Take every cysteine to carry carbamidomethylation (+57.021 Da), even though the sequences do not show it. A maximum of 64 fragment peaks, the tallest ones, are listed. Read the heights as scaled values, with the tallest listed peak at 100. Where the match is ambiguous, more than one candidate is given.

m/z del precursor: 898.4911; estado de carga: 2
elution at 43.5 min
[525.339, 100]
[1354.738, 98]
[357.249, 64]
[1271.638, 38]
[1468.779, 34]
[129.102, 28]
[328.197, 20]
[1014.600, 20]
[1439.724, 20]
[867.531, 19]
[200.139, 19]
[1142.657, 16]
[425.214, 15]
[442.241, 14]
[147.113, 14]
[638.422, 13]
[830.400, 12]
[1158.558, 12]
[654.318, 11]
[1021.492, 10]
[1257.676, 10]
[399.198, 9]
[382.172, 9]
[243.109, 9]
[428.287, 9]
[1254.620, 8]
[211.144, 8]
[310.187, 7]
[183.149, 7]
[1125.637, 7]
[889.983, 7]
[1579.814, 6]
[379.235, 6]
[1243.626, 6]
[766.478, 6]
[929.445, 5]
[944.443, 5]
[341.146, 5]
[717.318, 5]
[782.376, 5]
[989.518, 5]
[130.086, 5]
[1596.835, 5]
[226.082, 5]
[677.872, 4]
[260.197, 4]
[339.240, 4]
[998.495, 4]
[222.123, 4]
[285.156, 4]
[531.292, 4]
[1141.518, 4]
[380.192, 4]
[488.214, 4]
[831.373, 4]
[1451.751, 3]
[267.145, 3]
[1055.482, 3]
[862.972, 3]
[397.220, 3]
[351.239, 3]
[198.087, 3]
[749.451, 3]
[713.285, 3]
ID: AKQNPDQFTQIPAPLK, probability 0.99
Mods: none | Chemical formula: C81H130N22O24 | Explained intensity: 87% | Backbone bonds with an ion: 15 of 15 | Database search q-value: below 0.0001 | Protein: Importin N-terminal domain-containing protein (SMACR_04697, A0A8S8ZN91) | Taxon: Sordaria macrospora
Peak annotations:
[525.339, 100] = y5
[1354.738, 98] = y12
[357.249, 64] = y3
[1271.638, 38] = b11
[1468.779, 34] = y13
[129.102, 28] = y1-18
[328.197, 20] = b3
[1014.600, 20] = y9
[1439.724, 20] = b13
[867.531, 19] = y8
[200.139, 19] = b2
[1142.657, 16] = y10
[425.214, 15] = b4-17
[442.241, 14] = b4
[147.113, 14] = y1
[638.422, 13] = y6
[830.400, 12] = ?
[1158.558, 12] = b10
[654.318, 11] = b6
[1021.492, 10] = ?
[1257.676, 10] = y11
[399.198, 9] = ?
[382.172, 9] = ?
[243.109, 9] = internal QN
[428.287, 9] = y4
[1254.620, 8] = b11-17
[211.144, 8] = internal IP
[310.187, 7] = b3-18
[183.149, 7] = internal IP-28
[1125.637, 7] = y10-17
[889.983, 7] = precursor-17^2
[1579.814, 6] = y14-17
[379.235, 6] = internal IPAP
[1243.626, 6] = ?
[766.478, 6] = y7
[929.445, 5] = b8
[944.443, 5] = ?
[341.146, 5] = internal PDQ
[717.318, 5] = internal PDQFTQ
[782.376, 5] = b7
[989.518, 5] = ?
[130.086, 5] = y1-17
[1596.835, 5] = y14
[226.082, 5] = ?
[677.872, 4] = y12^2
[260.197, 4] = y2
[339.240, 4] = y3-18
[998.495, 4] = ?
[222.123, 4] = ?
[285.156, 4] = ?
[531.292, 4] = ?
[1141.518, 4] = b10-17
[380.192, 4] = ?
[488.214, 4] = internal PDQF
[831.373, 4] = ?
[1451.751, 3] = y13-17
[267.145, 3] = ?
[1055.482, 3] = ?
[862.972, 3] = y15^2
[397.220, 3] = ?
[351.239, 3] = ?
[198.087, 3] = ?
[749.451, 3] = y7-17
[713.285, 3] = ?

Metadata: Organism of origin: Sordaria macrospora. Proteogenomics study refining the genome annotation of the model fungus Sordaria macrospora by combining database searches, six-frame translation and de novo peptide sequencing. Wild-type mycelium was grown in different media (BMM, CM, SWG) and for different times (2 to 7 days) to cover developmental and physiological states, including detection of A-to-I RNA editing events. Sample conditions: strain: R19027 (wild type); genotype: wild type; genome: PRJNA391581; material: mycelium; time: 7 days; medium: BMM liquid medium; method: trypsin digestion, pH 8. Protease for the digest: trypsin.